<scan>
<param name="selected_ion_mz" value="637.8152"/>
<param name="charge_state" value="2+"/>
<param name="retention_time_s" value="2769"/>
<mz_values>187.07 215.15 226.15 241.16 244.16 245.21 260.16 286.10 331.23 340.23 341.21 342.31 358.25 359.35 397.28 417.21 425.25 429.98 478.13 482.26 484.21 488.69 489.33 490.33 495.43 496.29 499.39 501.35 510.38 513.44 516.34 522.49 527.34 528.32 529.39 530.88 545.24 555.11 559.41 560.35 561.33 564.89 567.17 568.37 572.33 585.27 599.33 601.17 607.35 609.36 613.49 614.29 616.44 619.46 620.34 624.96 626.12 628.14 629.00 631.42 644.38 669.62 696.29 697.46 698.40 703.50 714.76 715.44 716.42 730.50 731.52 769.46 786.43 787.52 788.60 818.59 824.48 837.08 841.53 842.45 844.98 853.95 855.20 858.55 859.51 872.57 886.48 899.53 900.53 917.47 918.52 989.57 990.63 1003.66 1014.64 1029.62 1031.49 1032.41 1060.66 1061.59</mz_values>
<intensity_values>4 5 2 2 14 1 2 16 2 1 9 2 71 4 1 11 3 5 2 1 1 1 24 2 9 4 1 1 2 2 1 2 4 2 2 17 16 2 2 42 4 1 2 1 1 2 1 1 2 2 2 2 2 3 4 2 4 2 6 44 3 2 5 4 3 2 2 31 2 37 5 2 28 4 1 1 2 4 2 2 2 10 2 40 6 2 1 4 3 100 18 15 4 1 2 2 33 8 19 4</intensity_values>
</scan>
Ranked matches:
- DVAMQVAAMNPK | 0.99
Mods: none; Chemical formula: C53H91N15O17S2; Calculated monoisotopic mass: 1273.6159 Da; Share of listed intensity explained: 84%; Bonds covered: 9 of 11; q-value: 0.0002; From protein: Elongation factor Ts (tsf, Q185S9); Protein positions: 184-195; Neutral mass: 1273.616 Da; Stretches of unproven order: D1-V2, P11-K12
Peak assignments: 187.07 a2, 215.15 b2, 244.16 y2, 286.10 b3, 341.21 y3-NH3, 358.25 y3, 359.35 y3 isotope, 417.21 b4, 429.98 y8²⁺, 489.33 y4, 490.33 y4 isotope, 495.43 y9²⁺, 527.34 b5-H2O, 530.88 y10²⁺, 545.24 b5, 560.35 y5, 561.33 y5 isotope, 616.44 a6, 629.00 prec-H2O²⁺, 631.42 y6, 644.38 b6, 715.44 b7, 716.42 b7 isotope, 730.50 y7, 731.52 y7 isotope, 786.43 b8, 787.52 b8 isotope, 858.55 y8, 859.51 y8 isotope, 899.53 b9-H2O, 917.47 b9, 918.52 b9 isotope, 989.57 y9, 990.63 y9 isotope, 1031.49 b10, 1032.41 b10 isotope, 1060.66 y10, 1061.59 y10 isotope

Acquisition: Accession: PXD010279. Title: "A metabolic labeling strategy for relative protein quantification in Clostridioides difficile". Taxon: Clostridioides difficile 630. Cytosolic protein from sonicated cells, 14N sample mixed 1:1 with 15N heavy standard, SDS-PAGE with 10 gel slices, in-gel trypsin digestion, iRT peptides; nanoLC C18 80 min gradient, LTQ Orbitrap Velos Pro, top-20 DDA. Sample details: strain: 630Δerm; material: cells; extract: cytosolic protein fraction; medium: brain heart infusion (BHI) complex medium; time: late exponential phase; internal standard: 15N-labelled cells grown on 15N-CDCM. Proteins were cut into peptides with trypsin. These are CID spectra acquired on LTQ Orbitrap Velos. Fragment tolerance: 0.5 m/z.